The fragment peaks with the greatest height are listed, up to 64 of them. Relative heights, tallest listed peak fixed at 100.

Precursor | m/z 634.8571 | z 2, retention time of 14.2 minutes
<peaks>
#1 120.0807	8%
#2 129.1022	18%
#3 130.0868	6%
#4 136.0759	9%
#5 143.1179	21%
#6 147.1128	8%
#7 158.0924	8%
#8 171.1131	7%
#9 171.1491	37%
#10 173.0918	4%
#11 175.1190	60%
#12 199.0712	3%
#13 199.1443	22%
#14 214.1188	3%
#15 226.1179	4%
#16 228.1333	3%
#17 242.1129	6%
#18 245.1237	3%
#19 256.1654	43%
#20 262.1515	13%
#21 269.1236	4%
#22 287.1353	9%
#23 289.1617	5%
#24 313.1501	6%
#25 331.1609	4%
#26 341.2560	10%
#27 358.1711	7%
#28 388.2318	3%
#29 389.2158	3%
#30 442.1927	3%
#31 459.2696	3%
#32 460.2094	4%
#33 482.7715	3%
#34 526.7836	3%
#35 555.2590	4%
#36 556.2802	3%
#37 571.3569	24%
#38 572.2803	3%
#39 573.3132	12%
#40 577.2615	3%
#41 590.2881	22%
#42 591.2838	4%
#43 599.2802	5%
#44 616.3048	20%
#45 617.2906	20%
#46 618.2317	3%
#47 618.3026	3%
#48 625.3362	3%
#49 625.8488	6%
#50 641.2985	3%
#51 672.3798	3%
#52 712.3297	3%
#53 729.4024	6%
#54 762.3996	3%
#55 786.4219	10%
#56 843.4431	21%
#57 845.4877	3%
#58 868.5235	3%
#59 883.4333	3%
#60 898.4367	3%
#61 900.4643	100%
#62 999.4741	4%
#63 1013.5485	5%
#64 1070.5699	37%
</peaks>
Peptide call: VVGIGGGGVNAVNR (almost certain)
Chemical formula: C53H93N19O17; Cleavages seen: 12 of 13; Observed mass: 1267.700 Da; Stretches of unproven order: none
Interpreted peaks: [(143.12, "GI-CO internal"), (158.09, "y1-NH3"), (171.11, "GI internal"), (171.15, "a2"), (175.12, "y1"), (199.14, "b2"), (214.12, "VN internal"), (228.13, "GIG internal"), (256.17, "b3"), (289.16, "y2"), (388.23, "y3"), (459.27, "y4"), (556.28, "y5-NH3"), (573.31, "y5"), (625.85, "p-H2O^2+"), (672.38, "y6"), (729.40, "y7"), (786.42, "y8"), (843.44, "y9"), (883.43, "y10-NH3"), (900.46, "y10"), (1013.55, "y11"), (1070.57, "y12")]

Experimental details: The digestion used trypsin. Run on Q Exactive HF, fragmented with HCD.